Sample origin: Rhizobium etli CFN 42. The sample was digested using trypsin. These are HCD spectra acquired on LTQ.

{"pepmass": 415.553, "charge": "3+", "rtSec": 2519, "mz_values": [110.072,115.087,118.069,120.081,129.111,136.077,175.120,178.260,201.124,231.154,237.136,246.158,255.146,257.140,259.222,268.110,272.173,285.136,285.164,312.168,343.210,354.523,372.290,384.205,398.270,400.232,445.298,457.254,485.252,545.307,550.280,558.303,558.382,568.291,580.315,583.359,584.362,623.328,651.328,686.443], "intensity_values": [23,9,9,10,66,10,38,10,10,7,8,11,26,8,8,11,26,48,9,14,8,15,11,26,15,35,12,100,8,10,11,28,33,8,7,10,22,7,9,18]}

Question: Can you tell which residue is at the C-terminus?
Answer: Arginine, symbol R.

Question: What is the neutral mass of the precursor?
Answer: Take the m/z, subtract 1.00728, multiply what remains by 3, and you get 1243.637 Da.

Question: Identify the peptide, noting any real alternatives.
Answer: FHVTTTTGGAPR, very strong, 99%

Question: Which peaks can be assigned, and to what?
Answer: imm(H) 110.072, imm(F) 120.081, y1 175.120, int(VT) 201.124, int(HV) 237.136, y2-17 255.146, a2 257.140, y2 272.173, b2 285.136, y3 343.210, b3 384.205, y4 400.232, y5 457.254, b4 485.252, y6 558.303, b5-18 568.291

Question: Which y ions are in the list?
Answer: y1, y2, y3, y4, y5 and y6.

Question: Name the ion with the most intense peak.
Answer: Ion: y5. m/z: 457.254. Corresponds to the last 5 residues (GGAPR), charge 1+.

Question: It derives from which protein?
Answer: Sarcosine oxidase alpha subunit protein (soxAch, Q2K480), residues 722 to 733.

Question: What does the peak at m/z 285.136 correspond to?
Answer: The signal at m/z 285.136 corresponds to b2, namely the first 2 residues (FH), charge 1+.